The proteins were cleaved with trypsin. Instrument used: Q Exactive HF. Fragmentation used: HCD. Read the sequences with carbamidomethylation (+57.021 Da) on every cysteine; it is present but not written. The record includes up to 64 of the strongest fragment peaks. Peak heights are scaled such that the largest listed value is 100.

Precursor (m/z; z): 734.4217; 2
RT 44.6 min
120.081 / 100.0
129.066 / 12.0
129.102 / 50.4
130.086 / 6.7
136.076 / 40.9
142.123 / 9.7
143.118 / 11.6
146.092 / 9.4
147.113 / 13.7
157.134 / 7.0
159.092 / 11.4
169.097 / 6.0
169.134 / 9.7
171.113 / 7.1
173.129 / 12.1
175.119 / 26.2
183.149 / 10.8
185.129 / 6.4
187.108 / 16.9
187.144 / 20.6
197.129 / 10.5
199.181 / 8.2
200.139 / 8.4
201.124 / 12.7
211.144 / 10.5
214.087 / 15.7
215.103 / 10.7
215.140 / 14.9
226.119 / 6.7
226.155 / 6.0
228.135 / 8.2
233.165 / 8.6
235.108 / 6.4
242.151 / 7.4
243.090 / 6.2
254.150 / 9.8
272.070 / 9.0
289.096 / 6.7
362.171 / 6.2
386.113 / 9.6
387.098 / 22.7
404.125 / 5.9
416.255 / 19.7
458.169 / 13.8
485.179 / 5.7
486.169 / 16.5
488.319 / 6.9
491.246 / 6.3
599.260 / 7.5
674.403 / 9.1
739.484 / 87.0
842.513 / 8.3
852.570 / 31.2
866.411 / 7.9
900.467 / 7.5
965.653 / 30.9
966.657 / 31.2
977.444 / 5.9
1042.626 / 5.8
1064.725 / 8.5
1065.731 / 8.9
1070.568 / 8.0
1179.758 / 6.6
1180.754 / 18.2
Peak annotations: 175.12 y1 | 242.15 internal GIA | 272.07 b2-NH3 | 289.10 b2 | 386.11 b3-H2O | 387.10 b3-NH3 | 404.13 b3 | 485.18 b4-H2O | 486.17 b4-NH3 | 739.48 y7 | 852.57 y8 | 965.65 y9 | 966.66 y9 isotope | 1064.73 y10 | 1065.73 y10 isotope | 1179.76 y11
Potential peptides: {"QCDVLLPLIGIAR": 0.99}
Error: +0.6 ppm | Precursor neutral mass: 1466.829 Da